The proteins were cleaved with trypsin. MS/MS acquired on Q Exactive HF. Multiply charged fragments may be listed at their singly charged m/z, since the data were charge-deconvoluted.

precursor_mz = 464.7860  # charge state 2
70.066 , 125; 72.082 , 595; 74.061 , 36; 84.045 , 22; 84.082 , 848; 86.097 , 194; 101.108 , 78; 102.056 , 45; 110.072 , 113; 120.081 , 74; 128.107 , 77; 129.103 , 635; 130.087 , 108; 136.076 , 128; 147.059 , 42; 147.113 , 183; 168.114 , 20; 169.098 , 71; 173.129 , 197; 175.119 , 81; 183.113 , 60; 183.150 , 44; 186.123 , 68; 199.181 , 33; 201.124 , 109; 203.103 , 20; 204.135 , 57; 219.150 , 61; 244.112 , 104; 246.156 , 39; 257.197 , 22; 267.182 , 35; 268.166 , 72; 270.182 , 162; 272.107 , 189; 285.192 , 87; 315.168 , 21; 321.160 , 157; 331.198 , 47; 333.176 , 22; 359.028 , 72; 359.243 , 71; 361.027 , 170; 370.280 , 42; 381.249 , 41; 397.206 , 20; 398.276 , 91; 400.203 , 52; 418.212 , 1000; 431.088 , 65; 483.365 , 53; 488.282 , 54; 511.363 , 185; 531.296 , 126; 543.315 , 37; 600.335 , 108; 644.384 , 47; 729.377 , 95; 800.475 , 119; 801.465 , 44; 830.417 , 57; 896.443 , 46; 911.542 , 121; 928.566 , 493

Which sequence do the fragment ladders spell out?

Precursor: m/z 464.7860; charge: 2+; neutral mass: 927.557 Da.

y ladder from the C-terminus, baseline water + proton = 19.018:
y1 147.113: +128.095 = K
y? 321.160: +174.047 = perhaps S + S
y? 418.212: +97.052 = P
y? 531.296: +113.084 = L/I
y? 644.384: +113.088 = L/I
y? 800.475: +156.091 = a gap that fits R, or G + V (order open)
What remains between the final y ion and the whole peptide (MH+)? 128.09 = K

From a start of one proton (1.007), the b ions read from the N-terminal end:
b2 186.123: +185.116 = a gap that fits G + K (order open)
b3 285.192: +99.069 = V
b4 398.276: +113.084 = L/I
b5 511.363: +113.087 = L/I
Mass difference, last b ion to MH+ minus H2O: 399.19 = a gap that this step does not resolve

From b 186.123, y 800.475 and the neutral mass: 57.03 = G

Combined: KGVLLP{174.047}K. These steps give only the mass of each gap. I and L are not distinguished.

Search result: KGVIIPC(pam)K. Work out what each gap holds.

The gap of 174.047 is C(pam), calculated 174.046.
Whole peptide: calculated 927.558 Da, measured 927.557.

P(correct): 90%
Fragment assignments: 418.212 y3+; 84.082 imm. K-NH3; 129.103 y1-H2O+; 72.082 imm. V; 928.566 precursor+; 86.097 imm. L/I; 272.107 int. PC(pam); 511.363 b5+; 147.113 y1+; 270.182 int. GVI; 321.160 y2+; 531.296 y4+; 70.066 imm. P; 800.475 y7+; 130.087 y1-NH3+; 244.112 int. PC(pam)-CO; 398.276 b4+; 285.192 b3+; 101.108 a1+; 268.166 b3-NH3+; 169.098 b2-NH3+; 186.123 b2+; 483.365 a5+; 400.203 y3-H2O+; 644.384 y5+; 370.280 a4+; 381.249 b4-NH3+; 267.182 b3-H2O+; 257.197 a3+; 168.114 b2-H2O+